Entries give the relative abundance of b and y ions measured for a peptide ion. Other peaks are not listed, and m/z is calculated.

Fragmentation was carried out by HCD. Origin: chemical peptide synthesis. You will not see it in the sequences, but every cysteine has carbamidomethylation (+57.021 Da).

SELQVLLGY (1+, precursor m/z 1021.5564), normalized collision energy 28
182.081:12 y1,
217.082:159 b2,
239.103:28 y2,
330.166:310 b3,
352.187:72 y3,
458.225:644 b4,
465.271:52 y4,
557.293:999 b5,
564.339:66 y5,
670.377:955 b6,
692.398:36 y6,
783.461:391 b7,
840.483:156 b8

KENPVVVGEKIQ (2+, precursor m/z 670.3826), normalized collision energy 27
147.076:180 y1,
258.145:60 b2,
260.160:115 y2,
372.188:200 b3,
388.255:85 y3,
484.792:18 y9 2+,
540.806:71 b10 2+,
541.814:20 y10 2+,
568.309:112 b5,
574.320:200 y5,
597.348:999 b11 2+,
667.377:302 b6,
673.388:188 y6,
766.446:386 b7,
772.456:85 y7,
823.467:85 b8,
871.525:24 y8,
952.510:300 b9,
968.578:158 y9,
1080.605:218 b10,
1082.620:72 y10,
1193.689:40 b11,
1211.663:67 y11

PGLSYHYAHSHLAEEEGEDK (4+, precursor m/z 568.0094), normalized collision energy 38
147.113:609 y1,
155.081:614 b2,
262.140:999 y2,
268.166:251 b3,
328.164:346 b6 2+,
355.198:177 b4,
391.182:109 y3,
409.695:111 b7 2+,
417.528:155 b11 3+,
448.204:705 y4,
455.223:35 b12 3+,
513.743:148 b9 2+,
518.261:237 b5,
521.916:33 b14 3+,
557.259:119 b10 2+,
577.246:504 y5,
578.759:51 y10 2+,
622.276:126 y11 2+,
625.789:238 b11 2+,
655.320:369 b6,
667.957:31 y17 3+,
682.331:53 b12 2+,
690.805:106 y12 2+,
706.289:327 y6,
717.849:125 b13 2+,
726.323:119 y13 2+,
782.371:108 b14 2+,
807.855:53 y14 2+,
818.383:129 b7,
835.332:387 y7,
876.385:122 y15 2+,
889.420:209 b8,
906.369:837 y8,
1001.432:41 y17 2+,
1019.453:312 y9,
1026.479:102 b9,
1113.511:153 b10,
1156.512:59 y10,
1243.544:119 y11

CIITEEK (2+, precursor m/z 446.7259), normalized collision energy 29
147.113:75 y1,
274.122:288 b2,
276.155:212 y2,
310.169:14 y5 2+,
366.711:3 y6 2+,
405.198:89 y3,
506.246:400 y4,
617.296:8 b5,
619.330:999 y5,
732.414:108 y6

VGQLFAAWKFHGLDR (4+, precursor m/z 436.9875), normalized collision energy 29
157.097:150 b2,
175.119:181 y1,
285.156:162 b3,
290.146:86 y2,
353.523:20 y8 3+,
372.693:63 y6 2+,
377.202:58 y9 3+,
398.240:61 b4,
400.881:89 y10 3+,
403.230:65 y3,
436.741:277 y7 2+,
448.240:34 b12 3+,
449.903:156 y11 3+,
460.251:313 y4,
487.598:107 y12 3+,
501.282:8 b9 2+,
524.277:270 b14 3+,
529.780:439 y8 2+,
530.284:248 y13 3+,
545.308:34 b5,
549.291:143 y14 3+,
565.299:591 y9 2+,
597.310:254 y5,
600.817:999 y10 2+,
616.345:14 b6,
674.352:859 y11 2+,
730.893:514 y12 2+,
744.379:334 y6,
872.474:134 y7,
1001.557:6 b9,
1058.553:47 y8,
1129.590:20 y9,
1200.627:14 y10

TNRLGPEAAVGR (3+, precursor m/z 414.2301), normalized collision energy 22
166.108:30 y3 2+,
175.119:30 y1,
186.603:12 b3 2+,
201.627:70 y4 2+,
216.098:52 b2,
232.140:291 y2,
237.145:99 y5 2+,
271.656:49 b5 2+,
320.182:130 b6 2+,
331.209:667 y3,
350.193:392 y7 2+,
372.199:114 b3,
378.704:83 y8 2+,
384.704:411 b7 2+,
402.246:924 y4,
420.222:458 b8 2+,
435.246:35 y9 2+,
455.741:141 b9 2+,
473.283:999 y5,
485.283:154 b4,
505.275:26 b10 2+,
513.296:324 y10 2+,
542.305:561 b5,
570.318:429 y11 2+,
602.326:270 y6,
639.357:18 b6,
699.378:72 y7,
756.400:31 y8,
768.400:232 b7,
839.437:121 b8,
869.484:5 y9,
910.474:69 b9

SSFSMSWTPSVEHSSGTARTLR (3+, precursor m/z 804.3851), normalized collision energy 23
409.172:86 b4,
540.212:45 b5,
627.244:43 b6,
700.866:59 y13 2+,
749.392:772 y14 2+,
799.916:773 y15 2+,
892.956:714 y16 2+,
914.371:48 b8,
936.472:999 y17 2+,
1001.992:380 y18 2+,
1045.508:361 y19 2+,
1119.042:91 y20 2+

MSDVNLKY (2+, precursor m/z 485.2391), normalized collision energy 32
182.081:999 y1,
219.080:216 b2,
310.176:519 y2,
334.107:175 b3,
423.260:134 y3,
537.303:190 y4,
636.372:269 y5,
751.398:337 y6,
838.430:882 y7

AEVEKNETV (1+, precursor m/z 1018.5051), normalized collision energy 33
201.087:999 b2,
300.155:935 b3,
429.198:581 b4,
590.314:840 y5,
671.336:689 b6,
719.357:262 y6,
800.378:704 b7,
901.426:291 b8

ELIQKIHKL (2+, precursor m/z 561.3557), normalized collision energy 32
132.102:44 y1,
243.134:999 b2,
260.197:752 y2,
356.218:93 b3,
383.750:97 y6 2+,
397.256:690 y3,
440.292:595 y7 2+,
484.277:72 b4,
495.808:661 b8 2+,
496.834:225 y8 2+,
510.340:258 y4,
638.435:558 y5,
725.456:165 b6,
766.493:664 y6,
862.515:231 b7,
879.577:759 y7